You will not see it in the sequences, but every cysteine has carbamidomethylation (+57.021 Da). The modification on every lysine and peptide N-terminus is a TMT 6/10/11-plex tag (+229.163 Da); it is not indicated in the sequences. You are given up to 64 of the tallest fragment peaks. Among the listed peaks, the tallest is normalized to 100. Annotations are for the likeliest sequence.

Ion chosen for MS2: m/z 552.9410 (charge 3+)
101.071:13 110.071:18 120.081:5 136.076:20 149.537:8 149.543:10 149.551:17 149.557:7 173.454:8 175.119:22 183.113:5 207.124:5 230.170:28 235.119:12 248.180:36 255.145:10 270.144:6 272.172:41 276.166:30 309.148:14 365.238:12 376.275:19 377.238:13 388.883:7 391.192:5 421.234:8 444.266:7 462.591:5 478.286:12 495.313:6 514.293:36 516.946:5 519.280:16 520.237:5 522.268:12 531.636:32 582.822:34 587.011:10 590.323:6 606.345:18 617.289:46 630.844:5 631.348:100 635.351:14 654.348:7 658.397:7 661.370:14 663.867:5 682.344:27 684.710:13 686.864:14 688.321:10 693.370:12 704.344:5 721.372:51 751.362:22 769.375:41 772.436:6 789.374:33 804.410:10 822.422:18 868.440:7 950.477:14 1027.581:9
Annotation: 175.119 is y1 +R | 276.166 is y2 +T | 391.192 is y3 +D | 520.237 is y4 +E | 617.289 is y5 +P | 309.148 is y5^2 | 688.321 is y6 +A | 789.374 is y7 +T | 519.280 is b3 +TMG | 682.344 is b4 +Y | 769.375 is b5 +S | 868.440 is b6 +V | 751.362 is b5-H2O | 654.348 is a4 | 270.144 is int. TAP | 136.076 is imm. Y | 230.170 is intact tag
Candidate sequences:
1) TMGYSVTAPEDTR 99%
PTMs: only the fixed ones | Formula: C67[13C]4H114N17[15N]O25S | Calculated monoisotopic mass: 1655.8028 Da | Bond coverage: 10 of 12 | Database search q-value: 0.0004 | Protein match: Phosphomannomutase 2 (PMM2, O15305) | Location: 226-238 | Protein's organism: Homo sapiens | Stretches of unproven order: T1-G3

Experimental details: The sample was taken from Homo sapiens. Recorded for this sample: material: sperm from semen; clinical group: normal. The peptides come from proteins digested with trypsin. Spectra were recorded on Orbitrap Fusion using HCD fragmentation.